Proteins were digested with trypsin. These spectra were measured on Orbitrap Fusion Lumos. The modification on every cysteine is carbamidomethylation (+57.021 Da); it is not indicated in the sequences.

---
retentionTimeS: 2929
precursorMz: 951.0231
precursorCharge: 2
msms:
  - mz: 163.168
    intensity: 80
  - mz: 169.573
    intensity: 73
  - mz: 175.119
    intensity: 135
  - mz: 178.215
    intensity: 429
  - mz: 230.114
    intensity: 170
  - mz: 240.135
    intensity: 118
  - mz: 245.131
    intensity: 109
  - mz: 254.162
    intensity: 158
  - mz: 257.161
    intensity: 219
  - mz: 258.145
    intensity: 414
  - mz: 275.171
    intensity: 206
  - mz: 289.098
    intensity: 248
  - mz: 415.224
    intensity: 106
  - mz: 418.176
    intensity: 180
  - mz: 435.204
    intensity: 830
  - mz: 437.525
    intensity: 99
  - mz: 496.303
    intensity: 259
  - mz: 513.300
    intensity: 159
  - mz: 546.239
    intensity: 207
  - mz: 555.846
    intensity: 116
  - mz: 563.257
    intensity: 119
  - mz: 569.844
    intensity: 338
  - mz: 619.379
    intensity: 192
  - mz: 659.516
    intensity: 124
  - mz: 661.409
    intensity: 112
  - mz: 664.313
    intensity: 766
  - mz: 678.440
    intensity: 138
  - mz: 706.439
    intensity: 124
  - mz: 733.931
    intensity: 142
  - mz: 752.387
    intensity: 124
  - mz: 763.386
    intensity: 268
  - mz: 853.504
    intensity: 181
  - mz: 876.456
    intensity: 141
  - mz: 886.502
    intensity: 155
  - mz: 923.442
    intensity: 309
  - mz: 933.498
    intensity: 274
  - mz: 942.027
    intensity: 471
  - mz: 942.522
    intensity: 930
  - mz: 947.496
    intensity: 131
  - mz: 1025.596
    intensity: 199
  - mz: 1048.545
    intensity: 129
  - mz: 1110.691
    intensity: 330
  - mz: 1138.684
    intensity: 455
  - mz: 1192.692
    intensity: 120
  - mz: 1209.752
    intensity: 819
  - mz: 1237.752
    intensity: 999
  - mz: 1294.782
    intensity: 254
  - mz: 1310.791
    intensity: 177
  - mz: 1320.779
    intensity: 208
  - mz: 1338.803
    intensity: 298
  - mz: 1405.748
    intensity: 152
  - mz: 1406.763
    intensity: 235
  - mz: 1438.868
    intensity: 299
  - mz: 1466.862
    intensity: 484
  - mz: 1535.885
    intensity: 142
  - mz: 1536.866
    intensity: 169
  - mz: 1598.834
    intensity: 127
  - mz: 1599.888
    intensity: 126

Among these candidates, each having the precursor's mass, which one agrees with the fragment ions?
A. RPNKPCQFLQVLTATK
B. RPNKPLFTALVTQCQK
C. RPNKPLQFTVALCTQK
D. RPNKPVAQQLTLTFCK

B, namely RPNKPLFTALVTQCQK.

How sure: 99%
Assignments: internal TQ at 230.114, b2 at 254.162, y2-H2O at 257.161, y2-NH3 at 258.145, y2 at 275.171, internal QC at 289.098, y3-NH3 at 418.176, y3 at 435.204, b4 at 496.303, b9^2 at 513.300, y4-NH3 at 546.239, y4 at 563.257, b10^2 at 569.844, b11^2 at 619.379, y5 at 664.313, a6 at 678.440, b6 at 706.439, b13^2 at 733.931, y6 at 763.386, b7 at 853.504, y7 at 876.456, parent-H2O^2 at 942.027, parent-NH3^2 at 942.522, y8 at 947.496, b9 at 1025.596, y9 at 1048.545, a10 at 1110.691, b10 at 1138.684, a11 at 1209.752, b11 at 1237.752, b12-H2O at 1320.779, b12 at 1338.803, y12 at 1405.748, y12 isotope at 1406.763, a13 at 1438.868, b13 at 1466.862